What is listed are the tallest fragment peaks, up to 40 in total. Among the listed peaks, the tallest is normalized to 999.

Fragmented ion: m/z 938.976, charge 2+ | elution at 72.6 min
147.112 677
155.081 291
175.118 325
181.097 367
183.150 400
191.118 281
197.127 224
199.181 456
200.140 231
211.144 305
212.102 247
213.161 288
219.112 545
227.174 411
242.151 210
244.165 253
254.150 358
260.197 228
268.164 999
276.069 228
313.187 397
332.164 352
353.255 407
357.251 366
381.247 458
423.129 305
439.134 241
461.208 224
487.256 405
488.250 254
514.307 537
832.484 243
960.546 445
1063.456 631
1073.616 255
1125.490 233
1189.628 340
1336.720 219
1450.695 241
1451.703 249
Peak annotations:
147.112 y1
191.118 a2
219.112 b2
260.197 y2
832.484 y7
960.546 y8
1073.616 y9
Best hit: FAYC[Carbamidomethyl]DFIQSC[Carbamidomethyl]VLLLK
Certainty: fairly confident, 90%
Mods: carbamidomethylation on C4 and carbamidomethylation on C10; Theoretical neutral mass: 1875.9263 Da; Bonds covered: 6 of 14; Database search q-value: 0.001; Protein's organism: Homo sapiens; Precursor neutral mass: 1875.937 Da; Residues the ladder does not order: F1-A2, Y3-F6, S9-L13

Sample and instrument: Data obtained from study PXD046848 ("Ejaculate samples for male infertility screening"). Sample: Homo sapiens. Recorded for this sample: material: spermatozoa; clinical group: healthy normozoospermic fertile. The sample was digested using trypsin. Data were collected on Q Exactive HF.